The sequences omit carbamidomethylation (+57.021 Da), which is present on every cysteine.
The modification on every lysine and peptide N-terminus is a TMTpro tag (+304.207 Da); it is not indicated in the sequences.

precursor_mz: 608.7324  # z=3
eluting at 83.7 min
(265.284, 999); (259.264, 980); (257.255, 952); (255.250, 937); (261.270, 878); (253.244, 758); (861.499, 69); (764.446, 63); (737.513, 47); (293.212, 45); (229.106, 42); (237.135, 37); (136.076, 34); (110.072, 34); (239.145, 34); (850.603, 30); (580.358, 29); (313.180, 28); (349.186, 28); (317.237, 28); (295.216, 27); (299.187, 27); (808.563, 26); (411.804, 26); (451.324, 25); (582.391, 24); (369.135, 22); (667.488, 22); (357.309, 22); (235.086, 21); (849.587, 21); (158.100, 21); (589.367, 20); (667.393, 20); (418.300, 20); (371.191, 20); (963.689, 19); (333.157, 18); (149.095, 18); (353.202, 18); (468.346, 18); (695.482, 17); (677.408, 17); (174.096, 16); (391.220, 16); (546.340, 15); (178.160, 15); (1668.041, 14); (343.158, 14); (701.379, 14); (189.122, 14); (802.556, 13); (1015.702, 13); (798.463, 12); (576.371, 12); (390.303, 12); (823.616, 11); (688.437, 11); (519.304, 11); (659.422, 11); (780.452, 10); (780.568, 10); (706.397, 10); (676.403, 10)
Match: KLLPPSEK
Confidence in the match: good
Mods: only the fixed ones | Molecular formula: C66[13C]21H149N13[15N]6O21 | Calculated monoisotopic mass: 1823.1702 Da | Intensity explained: 4% | Backbone bonds with an ion: 7 of 7 | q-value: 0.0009 | Precursor neutral mass: 1823.175 Da
Fragment annotation: y(1) 451.324, y(2) 580.358, y(3) 667.393, b(1) 737.513, y(4) 764.446, b(2) 850.603, y(5) 861.499, b(3) 963.689

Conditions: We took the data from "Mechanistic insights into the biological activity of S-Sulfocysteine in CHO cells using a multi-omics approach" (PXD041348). The sample comes from Cricetulus griseus. The sample: run type: fraction series; strain: CHO-K1 GS; material: cells; extract: tryptic peptides, high pH reversed-phase fraction; fraction: fraction 4. Protease used: trypsin. Note that the instrument was timsTOF Pro.